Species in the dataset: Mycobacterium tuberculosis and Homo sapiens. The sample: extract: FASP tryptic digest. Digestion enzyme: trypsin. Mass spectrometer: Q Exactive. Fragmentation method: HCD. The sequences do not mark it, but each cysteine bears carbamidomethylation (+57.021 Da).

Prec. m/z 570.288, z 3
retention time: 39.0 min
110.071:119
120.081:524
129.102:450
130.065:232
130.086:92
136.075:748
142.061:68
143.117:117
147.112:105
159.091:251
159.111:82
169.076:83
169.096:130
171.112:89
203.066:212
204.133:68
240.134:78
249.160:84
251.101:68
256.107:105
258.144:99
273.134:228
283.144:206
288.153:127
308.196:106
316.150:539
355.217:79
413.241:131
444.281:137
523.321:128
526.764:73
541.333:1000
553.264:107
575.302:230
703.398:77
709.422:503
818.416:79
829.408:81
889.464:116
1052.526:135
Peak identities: y1 +K (147.112) | y5 (575.302) | y5^2+ (288.153) | y6 +K (703.398) | y7 +D (818.416) | y8 +A (889.464) | y9 +Y (1052.526) | y9^2+ (526.764) | y1-H2O (129.102) | y1-NH3 (130.086) | a2 (273.134) | internal-GLS-H2O (240.134) | internal-GLS (258.144) | imm. Y (136.075) | imm. W (159.091)
Proposed sequence: NWGLSVYADKPETTK
Assignment confidence: fairly confident
Chemical formula: C77H117N19O25
Share of listed intensity explained: 37%
Cleavages seen: 6 of 14
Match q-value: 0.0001
Species: Homo sapiens